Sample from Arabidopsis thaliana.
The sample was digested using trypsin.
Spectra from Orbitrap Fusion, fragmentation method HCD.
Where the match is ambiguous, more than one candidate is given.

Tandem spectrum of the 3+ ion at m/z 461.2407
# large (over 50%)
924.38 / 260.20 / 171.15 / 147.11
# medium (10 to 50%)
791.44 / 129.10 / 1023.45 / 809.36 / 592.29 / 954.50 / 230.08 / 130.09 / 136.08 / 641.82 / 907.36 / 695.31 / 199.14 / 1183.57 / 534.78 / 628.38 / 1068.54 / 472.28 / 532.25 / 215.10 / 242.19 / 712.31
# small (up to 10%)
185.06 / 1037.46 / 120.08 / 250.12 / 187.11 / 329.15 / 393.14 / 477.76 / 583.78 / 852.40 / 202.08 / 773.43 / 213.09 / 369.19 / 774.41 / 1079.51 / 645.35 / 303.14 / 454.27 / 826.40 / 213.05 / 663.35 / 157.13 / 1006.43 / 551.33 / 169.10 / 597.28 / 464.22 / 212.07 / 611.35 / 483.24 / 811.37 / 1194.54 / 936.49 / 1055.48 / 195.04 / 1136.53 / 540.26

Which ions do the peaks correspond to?
147.11 [y1] | 260.20 [y2] | 472.28 [y4] | 628.38 [y5] | 791.44 [y6] | 954.50 [y7] | 477.76 [y7++] | 1068.54 [y8] | 534.78 [y8++] | 1183.57 [y9] | 592.29 [y9++] | 641.82 [y10++] | 199.14 [b2] | 129.10 [y1-H2O] | 130.09 [y1-NH3] | 242.19 [y2-H2O] | 454.27 [y4-H2O] | 611.35 [y5-NH3] | 773.43 [y6-H2O] | 774.41 [y6-NH3] | 936.49 [y7-H2O] | 583.78 [y9-NH3++] | 171.15 [a2] | 187.11 [int(VD-CO)] | 202.08 [int(DN-CO)] | 213.09 [int(PD)] | 215.10 [int(VD)] | 230.08 [int(DN)] | 329.15 [int(VDN)] | 369.19 [int(RPD)] | 393.14 [int(DNY)] | 532.25 [int(YRPD)] | 597.28 [int(NYYR)] | 136.08 [imm. Y]

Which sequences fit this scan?
VVDNYYRPDLK (prob. 99%)

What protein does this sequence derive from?
Large ribosomal subunit protein eL28z (RPL28A, O82204), residues 105 to 115 (other genes whose proteins hold it: 2).

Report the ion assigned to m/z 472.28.
The peak at m/z 472.28 comes from y4, that is, the last 4 residues (PDLK), charge 1+.

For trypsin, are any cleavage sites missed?
It has none.

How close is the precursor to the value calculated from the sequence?
m/z (calc) = 461.2419; error = -2.5 ppm.